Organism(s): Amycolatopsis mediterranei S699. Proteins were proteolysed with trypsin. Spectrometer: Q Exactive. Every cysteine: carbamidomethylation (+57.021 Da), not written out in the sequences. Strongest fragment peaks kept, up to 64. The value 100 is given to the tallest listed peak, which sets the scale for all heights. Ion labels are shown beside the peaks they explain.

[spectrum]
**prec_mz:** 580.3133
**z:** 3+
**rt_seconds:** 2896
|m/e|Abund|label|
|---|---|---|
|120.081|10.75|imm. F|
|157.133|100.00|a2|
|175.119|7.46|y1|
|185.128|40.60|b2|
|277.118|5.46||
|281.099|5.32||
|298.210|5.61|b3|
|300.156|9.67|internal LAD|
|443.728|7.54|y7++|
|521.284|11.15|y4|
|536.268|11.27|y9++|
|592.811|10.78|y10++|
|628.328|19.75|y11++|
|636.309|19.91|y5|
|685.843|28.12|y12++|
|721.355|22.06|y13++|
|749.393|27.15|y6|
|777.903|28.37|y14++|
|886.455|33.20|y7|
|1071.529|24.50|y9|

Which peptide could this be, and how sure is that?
{"AILADALGQHLDAFQR": 0.99}

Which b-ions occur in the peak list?
b2 and b3.